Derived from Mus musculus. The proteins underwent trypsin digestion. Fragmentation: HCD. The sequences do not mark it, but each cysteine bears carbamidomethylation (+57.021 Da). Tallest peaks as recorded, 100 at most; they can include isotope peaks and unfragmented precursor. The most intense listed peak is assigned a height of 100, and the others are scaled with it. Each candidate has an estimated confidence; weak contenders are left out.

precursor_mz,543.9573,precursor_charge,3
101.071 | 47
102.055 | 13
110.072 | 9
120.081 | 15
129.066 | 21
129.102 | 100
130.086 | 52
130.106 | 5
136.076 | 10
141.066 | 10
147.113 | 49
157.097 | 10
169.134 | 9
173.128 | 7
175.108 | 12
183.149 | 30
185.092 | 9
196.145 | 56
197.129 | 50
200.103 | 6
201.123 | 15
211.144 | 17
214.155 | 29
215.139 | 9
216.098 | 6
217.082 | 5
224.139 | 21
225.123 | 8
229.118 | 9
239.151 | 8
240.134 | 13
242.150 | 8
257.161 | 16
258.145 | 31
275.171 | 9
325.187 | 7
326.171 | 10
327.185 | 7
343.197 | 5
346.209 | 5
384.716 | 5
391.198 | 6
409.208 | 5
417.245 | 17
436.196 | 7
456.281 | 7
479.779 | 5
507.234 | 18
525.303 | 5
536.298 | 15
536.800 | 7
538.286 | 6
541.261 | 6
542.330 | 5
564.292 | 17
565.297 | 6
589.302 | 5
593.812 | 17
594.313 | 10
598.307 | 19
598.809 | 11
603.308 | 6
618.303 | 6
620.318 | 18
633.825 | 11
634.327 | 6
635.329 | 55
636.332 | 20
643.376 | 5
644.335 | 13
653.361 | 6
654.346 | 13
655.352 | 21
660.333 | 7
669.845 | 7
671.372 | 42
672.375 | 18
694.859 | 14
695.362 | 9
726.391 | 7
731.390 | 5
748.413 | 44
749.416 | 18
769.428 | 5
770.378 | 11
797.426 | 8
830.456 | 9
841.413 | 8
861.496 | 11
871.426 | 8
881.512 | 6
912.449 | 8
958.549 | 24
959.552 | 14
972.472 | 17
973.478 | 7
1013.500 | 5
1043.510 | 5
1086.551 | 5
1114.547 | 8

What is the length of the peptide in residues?
Residue count: 16.

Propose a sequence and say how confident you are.
QLTTDAARIGADAAQK (prob. 0.99)

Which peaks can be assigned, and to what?
- y1, 147.113
- y2, 275.171
- y3, 346.209
- y4, 417.245
- y6, 603.308
- y7, 660.333
- y11²⁺, 536.298
- y12²⁺, 593.812
- y13²⁺, 644.335
- y14²⁺, 694.859
- b2, 242.150
- b3, 343.197
- y1-H2O, 129.102
- y1-NH3, 130.086
- y2-H2O, 257.161
- y2-NH3, 258.145
- y13-H2O²⁺, 635.329
- b2-H2O, 224.139
- b2-NH3, 225.123
- b3-H2O, 325.187
- b3-NH3, 326.171
- b5-H2O, 541.261
- b12-H2O²⁺, 598.307
- b13-H2O²⁺, 633.825
- a1, 101.071
- a2, 214.155
- prec-NH3³⁺, 538.286
- y1-H2O M+1, 130.106
- y11²⁺ M+1, 536.800
- y12²⁺ M+1, 594.313
- b12-H2O²⁺ M+1, 598.809
- b13-H2O²⁺ M+1, 634.327
- y14²⁺ M+1, 695.362
Probable second peptide in the scan: KVDLSQPLIATCRK, 3+, precursor 543.64. Ions: b4 456.281, y4 564.292, b6 671.372, y6 748.413, y7 861.496, b8 881.512, y8 958.549